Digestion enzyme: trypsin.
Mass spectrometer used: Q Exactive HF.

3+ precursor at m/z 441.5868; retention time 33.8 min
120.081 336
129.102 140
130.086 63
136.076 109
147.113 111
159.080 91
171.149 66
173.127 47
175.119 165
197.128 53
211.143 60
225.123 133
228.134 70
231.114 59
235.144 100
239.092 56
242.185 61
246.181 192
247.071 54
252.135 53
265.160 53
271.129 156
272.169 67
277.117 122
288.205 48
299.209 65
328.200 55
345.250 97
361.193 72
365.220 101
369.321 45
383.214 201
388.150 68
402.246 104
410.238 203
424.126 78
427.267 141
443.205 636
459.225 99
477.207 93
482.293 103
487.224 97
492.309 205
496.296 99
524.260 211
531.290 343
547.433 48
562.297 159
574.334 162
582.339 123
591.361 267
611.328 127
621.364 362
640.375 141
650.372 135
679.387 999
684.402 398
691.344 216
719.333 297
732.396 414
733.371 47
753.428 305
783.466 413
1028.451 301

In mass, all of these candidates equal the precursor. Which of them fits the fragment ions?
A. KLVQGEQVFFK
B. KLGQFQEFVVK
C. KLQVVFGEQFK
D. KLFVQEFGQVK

Select B (KLGQFQEFVVK).

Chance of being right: 0.99
Ions assigned:
y1	147.113
y2	246.181
y3	345.250
y3^2+	173.127
y4	492.309
y5	621.364
y9^3+	361.193
b2	242.185
b3	299.209
b4	427.267
b5	574.334
y1-H2O	129.102
y1-NH3	130.086
y6-NH3	732.396
b4-NH3	410.238
F immonium	120.081